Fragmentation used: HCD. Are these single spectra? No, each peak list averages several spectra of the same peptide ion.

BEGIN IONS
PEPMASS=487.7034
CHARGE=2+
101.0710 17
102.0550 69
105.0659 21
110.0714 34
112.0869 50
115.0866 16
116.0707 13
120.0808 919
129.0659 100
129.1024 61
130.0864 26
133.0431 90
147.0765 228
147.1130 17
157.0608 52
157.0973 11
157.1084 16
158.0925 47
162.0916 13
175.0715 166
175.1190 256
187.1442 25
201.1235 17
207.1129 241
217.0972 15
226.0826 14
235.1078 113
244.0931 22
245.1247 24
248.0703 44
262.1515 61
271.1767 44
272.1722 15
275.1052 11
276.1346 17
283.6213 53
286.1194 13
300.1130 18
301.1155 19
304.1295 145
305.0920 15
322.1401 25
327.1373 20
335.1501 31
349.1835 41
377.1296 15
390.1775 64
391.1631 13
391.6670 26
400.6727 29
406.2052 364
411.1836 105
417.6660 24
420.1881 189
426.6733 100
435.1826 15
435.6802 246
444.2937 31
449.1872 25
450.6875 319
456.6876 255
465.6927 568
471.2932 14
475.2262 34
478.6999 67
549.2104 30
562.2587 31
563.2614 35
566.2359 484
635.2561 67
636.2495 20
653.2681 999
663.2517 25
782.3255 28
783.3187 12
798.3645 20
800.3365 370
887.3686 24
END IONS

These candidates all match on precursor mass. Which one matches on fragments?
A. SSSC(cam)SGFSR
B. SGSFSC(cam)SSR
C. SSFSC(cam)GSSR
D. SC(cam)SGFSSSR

Final answer: C, SSFSC(cam)GSSR.

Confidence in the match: almost certain, 99%
Interpreted peaks: [(112.0869, "R-NH3 immonium"), (120.0808, "F immonium"), (133.0431, "C(cam) immonium"), (147.0765, "a2"), (157.0608, "b2-H2O"), (157.1084, "y1-H2O"), (158.0925, "y1-NH3"), (175.0715, "b2"), (175.1190, "y1"), (207.1129, "internal SF-CO"), (217.0972, "internal SF-H2O"), (235.1078, "internal SF"), (245.1247, "y2-NH3"), (248.0703, "internal SC(cam)"), (262.1515, "y2"), (275.1052, "y5-NH3 2+"), (283.6213, "y5 2+"), (304.1295, "b3-H2O"), (305.0920, "internal SC(cam)G"), (322.1401, "b3"), (327.1373, "y6 2+"), (349.1835, "y3"), (391.1631, "b4-H2O"), (391.6670, "y7-H2O 2+"), (400.6727, "y7 2+"), (406.2052, "y4"), (435.1826, "y8-H2O 2+"), (478.6999, "precursor-H2O 2+"), (549.2104, "y5-NH3"), (566.2359, "y5"), (635.2561, "y6-H2O"), (636.2495, "y6-H2O M+1"), (653.2681, "y6"), (782.3255, "y7-H2O"), (783.3187, "y7-H2O M+1"), (800.3365, "y7"), (887.3686, "y8")]